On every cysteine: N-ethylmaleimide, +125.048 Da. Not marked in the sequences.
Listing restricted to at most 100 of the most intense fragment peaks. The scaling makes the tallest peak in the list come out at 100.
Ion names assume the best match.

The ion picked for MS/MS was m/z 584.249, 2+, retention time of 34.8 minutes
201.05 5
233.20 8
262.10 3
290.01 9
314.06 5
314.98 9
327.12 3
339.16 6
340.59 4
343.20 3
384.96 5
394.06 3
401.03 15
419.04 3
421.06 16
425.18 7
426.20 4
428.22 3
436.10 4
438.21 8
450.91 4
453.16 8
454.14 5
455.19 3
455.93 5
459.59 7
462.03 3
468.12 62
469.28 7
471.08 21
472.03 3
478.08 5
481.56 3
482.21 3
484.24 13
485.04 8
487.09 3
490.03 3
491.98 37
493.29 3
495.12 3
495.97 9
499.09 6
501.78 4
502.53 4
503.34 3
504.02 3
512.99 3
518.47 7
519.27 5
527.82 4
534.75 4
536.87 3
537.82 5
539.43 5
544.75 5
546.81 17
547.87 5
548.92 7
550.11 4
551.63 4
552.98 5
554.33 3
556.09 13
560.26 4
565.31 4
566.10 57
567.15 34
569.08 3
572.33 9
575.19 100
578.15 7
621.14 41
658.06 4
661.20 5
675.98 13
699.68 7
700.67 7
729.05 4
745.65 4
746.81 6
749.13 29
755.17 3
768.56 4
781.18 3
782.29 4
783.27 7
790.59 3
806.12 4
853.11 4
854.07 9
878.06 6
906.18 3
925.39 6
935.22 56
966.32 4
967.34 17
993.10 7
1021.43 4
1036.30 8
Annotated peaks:
y2 290.01
y3 421.06
y4 491.98
y5 621.14
y6 749.13
y7 935.22
y7^2+ 468.12
y8 1036.30
b3 419.04
b5 675.98
b3-H2O 401.03
prec-H2O^2+ 575.19
Matches:
* MTWQEAMDR	99%
Modifications: none
Formula: C48H74N14O16S2
Theoretical neutral mass: 1166.4849 Da
Bonds covered: 7 of 8
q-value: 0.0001
Measured neutral mass: 1166.483 Da

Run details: Proteins were digested with trypsin. The instrument was Orbitrap Fusion Lumos, and the fragmentation method was CID. Fragments were measured at unit resolution, so match them within 0.5 m/z.